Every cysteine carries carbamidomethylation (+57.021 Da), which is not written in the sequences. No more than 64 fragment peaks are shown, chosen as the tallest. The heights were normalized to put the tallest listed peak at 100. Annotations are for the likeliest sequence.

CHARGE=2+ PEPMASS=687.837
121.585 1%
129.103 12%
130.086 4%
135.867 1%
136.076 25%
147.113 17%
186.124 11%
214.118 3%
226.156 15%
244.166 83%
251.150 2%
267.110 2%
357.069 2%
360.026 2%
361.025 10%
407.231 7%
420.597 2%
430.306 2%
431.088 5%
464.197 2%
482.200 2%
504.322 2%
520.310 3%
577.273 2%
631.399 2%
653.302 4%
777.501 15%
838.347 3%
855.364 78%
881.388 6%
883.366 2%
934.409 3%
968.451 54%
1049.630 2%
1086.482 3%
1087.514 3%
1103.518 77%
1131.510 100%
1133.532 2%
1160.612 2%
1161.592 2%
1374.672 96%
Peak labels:
y1 147.113
y2 244.166
y3 407.231
y4 520.310
b5 653.302
b7 855.364
b8 968.451
b9 1131.510
y1-18 129.103
y1-17 130.086
y2-18 226.156
b7-17 838.347
a9 1103.518
p 1374.672
immonium Y 136.076
Hits:
  RFGYESDLYPK [99%]
PTMs: none | Elemental formula: C64H91N15O19 | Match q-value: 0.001 | Neutral mass: 1373.659 Da | Residues the ladder does not order: R1-E5, S6-D7

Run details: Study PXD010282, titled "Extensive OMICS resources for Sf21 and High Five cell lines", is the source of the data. The study's record names Spodoptera frugiperda and Trichoplusia ni. Sample details: strain: High Five; material: cells; extract: tryptic peptides, high pH reversed-phase prefractionated; method: MaxQuant Andromeda peak list, HCD FTMS. Protease for the digest: trypsin. The software merged each recognised isotope cluster into one peak at charge 1.